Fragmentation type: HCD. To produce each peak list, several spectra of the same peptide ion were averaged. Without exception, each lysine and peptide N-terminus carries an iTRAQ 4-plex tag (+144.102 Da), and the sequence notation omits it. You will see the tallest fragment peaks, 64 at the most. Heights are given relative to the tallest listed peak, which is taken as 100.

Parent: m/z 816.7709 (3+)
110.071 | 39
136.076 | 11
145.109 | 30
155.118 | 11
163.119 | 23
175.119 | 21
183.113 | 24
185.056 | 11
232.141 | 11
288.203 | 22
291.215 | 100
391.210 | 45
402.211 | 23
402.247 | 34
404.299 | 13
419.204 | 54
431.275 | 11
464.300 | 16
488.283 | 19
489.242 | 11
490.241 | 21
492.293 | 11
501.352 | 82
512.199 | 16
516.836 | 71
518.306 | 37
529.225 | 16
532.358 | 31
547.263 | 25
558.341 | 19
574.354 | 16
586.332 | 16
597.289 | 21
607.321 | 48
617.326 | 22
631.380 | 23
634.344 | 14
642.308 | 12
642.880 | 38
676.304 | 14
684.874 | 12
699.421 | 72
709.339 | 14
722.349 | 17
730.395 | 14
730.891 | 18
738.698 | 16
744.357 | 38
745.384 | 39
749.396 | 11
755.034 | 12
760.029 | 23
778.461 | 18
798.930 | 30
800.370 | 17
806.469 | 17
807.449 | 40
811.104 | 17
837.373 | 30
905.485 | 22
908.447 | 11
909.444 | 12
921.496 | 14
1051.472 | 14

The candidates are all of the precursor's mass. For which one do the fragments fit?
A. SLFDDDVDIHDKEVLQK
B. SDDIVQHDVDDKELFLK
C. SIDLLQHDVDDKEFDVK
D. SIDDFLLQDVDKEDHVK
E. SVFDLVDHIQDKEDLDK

It's A: SLFDDDVDIHDKEVLQK. Match counts for b and y ions: 15 for A, 3 for B, 4 for C, 4 for D and 4 for E.

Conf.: confident
Peak assignments: 291.215 y1, 532.358 y3, 516.836 y6^2, 574.354 y7^2, 642.880 y8^2, 699.421 y9^2, 806.469 y11^2, 921.496 y13^2, 232.141 b1, 492.293 b3, 607.321 b4, 722.349 b5, 837.373 b6, 1051.472 b8, 909.444 b13^2, 402.247 y2-NH3, 642.308 b10-H2O^2, 464.300 a3, 110.071 imm. H, 145.109 intact tag